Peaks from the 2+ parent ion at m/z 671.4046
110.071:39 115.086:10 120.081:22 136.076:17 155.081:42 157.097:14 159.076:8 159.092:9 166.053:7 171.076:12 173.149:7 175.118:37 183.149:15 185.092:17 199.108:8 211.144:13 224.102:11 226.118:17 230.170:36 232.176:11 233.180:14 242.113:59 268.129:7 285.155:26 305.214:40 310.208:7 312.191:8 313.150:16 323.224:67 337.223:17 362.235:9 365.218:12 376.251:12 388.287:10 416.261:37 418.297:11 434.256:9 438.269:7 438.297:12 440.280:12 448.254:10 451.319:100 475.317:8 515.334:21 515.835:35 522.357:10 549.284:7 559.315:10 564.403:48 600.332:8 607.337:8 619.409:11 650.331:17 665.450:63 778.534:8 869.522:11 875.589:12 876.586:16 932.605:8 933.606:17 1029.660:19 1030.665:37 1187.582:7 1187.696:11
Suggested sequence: SPGAPGPLTLK(+304.21), probability 99%
Mods: a TMTpro tag on K11
Chemical formula: C55[13C]7H105N13[15N]2O17
Monoisotopic mass: 1340.7988 Da
Explained intensity: 41%
Cleavages seen: 9 of 10
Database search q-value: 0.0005
From protein: Zyxin (ZYX, Q15942)
Taxon: Homo sapiens
Observed mass: 1340.795 Da
Annotation: 451.319 is y1 +K(+304.21), 564.403 is y2 +L, 665.450 is y3 +T, 778.534 is y4 +L, 875.589 is y5 +P, 438.297 is y5^2, 932.605 is y6 +G, 1029.660 is y7 +P, 515.334 is y7^2, 185.092 is b2 +SP, 242.113 is b3 +G, 313.150 is b4 +A, 224.102 is b3-H2O, 157.097 is a2, 285.155 is a4, 226.118 is internal-PGA, 312.191 is internal-PLT, 365.218 is internal-PGPL, 305.214 is intact tag

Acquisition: The sample was sourced from Homo sapiens. Digestion: trypsin. Measured on Orbitrap Exploris 480 (HCD).